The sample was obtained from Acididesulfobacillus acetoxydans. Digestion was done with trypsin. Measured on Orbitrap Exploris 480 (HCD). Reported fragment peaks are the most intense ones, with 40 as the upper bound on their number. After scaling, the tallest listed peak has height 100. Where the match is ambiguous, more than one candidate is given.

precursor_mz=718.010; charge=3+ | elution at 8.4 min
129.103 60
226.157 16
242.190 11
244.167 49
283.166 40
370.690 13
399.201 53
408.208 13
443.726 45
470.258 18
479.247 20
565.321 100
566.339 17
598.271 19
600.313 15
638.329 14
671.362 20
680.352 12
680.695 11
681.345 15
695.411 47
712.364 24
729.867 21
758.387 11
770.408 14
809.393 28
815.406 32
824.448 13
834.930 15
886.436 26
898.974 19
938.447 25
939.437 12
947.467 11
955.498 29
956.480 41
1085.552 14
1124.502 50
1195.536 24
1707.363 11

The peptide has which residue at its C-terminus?
Arginine [R].

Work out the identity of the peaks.
y5 at 565.321 | y5^2 at 283.166 | y6 at 680.352 | y7 at 809.393 | y8 at 938.447 | y10 at 1124.502 | y11 at 1195.536 | y11^2 at 598.271 | b6 at 600.313 | b7 at 671.362 | b8 at 758.387 | b9 at 815.406 | b9^2 at 408.208 | b10 at 886.436 | b10^2 at 443.726 | b11^2 at 479.247 | b13 at 1085.552 | b8-H2O^2 at 370.690 | b9-H2O^2 at 399.201

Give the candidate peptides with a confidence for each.
RAETAAASGAAAGEEEDPGVHR (firm)

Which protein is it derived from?
Bifunctional enzyme IspD/IspF (ispDF, A0A8S0W1W6), residues 229 to 250.

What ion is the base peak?
m/z 565.321 is identified as y5, representing the last 5 residues (PGVHR), charge 1+.

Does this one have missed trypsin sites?
The count is 1, after R1.

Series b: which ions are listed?
b6, b7, b8, b9, b10, b11 and b13.